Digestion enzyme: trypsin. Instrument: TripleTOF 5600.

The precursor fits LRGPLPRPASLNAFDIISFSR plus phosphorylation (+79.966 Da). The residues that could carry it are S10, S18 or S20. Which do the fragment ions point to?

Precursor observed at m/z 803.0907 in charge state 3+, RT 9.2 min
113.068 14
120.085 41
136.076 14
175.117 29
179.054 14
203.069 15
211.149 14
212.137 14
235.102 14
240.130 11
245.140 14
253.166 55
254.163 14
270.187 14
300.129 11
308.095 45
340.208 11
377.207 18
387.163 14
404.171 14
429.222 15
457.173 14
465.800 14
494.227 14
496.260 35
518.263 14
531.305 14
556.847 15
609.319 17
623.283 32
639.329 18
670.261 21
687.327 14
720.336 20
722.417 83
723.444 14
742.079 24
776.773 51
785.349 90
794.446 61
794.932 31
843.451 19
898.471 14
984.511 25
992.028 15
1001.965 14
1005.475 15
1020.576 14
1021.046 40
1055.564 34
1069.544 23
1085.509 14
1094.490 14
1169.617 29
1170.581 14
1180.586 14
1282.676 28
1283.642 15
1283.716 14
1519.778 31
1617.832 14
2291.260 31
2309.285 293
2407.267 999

Ion evidence (y4 at 496.260, y6 at 722.417 and y9 at 1055.564) fits S10, not S18. y4 at 496.260, y6 at 722.417 and y9 at 1055.564 can be explained by S10 but not by S20. The modification lies on S10, hence LRGPLPRPAS[+79.9663]LNAFDIISFSR.

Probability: 0.99
Peak annotations: y1 (175.12), y4 (496.26), y6 (722.42), y8 (984.51), y9 (1055.56), y10 (1169.62), y11 (1282.68), y19^2+ (1069.54), y14-H3PO4 (1519.78), y18-H3PO4^2+ (992.03), b2-NH3 (253.17), b15-H3PO4^2+ (794.45), p (2407.27)